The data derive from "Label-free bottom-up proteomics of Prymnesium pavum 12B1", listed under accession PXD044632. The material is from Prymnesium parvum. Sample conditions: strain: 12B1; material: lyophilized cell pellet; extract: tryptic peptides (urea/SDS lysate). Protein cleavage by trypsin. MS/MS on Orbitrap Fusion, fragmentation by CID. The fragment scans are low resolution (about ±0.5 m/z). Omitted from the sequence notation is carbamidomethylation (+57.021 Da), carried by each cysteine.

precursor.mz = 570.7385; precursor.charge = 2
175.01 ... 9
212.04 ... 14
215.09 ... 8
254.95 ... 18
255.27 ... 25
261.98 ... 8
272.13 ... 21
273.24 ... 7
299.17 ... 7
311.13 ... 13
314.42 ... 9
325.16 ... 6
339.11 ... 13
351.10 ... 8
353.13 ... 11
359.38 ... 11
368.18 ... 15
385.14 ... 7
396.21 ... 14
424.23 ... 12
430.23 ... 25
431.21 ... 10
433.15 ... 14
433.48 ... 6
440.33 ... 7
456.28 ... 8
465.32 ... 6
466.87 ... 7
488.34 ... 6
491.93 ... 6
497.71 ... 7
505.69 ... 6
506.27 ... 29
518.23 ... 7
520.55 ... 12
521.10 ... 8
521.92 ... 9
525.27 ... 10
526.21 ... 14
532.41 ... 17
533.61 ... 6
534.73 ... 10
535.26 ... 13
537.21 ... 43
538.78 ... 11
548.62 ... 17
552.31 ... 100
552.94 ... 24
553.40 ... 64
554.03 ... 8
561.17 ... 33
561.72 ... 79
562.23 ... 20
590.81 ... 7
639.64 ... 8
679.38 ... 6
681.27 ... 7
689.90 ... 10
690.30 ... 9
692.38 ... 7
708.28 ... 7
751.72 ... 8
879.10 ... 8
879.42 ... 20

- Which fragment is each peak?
  175.01 = y1 +R, 433.15 = y4 +GNS, 532.41 = y5 +V, 679.38 = y6 +M[+15.9949], 440.33 = y8^2 +EA, 520.55 = y9^2 +C, 708.28 = b6, 690.30 = b6-18, 879.42 = y8 or b8, 561.72 = precursor-18^2

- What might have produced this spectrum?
  1. TCEAM[+15.9949]VGNSR - 0.99

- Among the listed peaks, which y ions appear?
  y1, y4, y5, y6, y8 and y9.

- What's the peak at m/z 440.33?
  The peak at m/z 440.33 is the ion y8^2, which here means the last 8 residues (EAMVGNSR), charge 2+.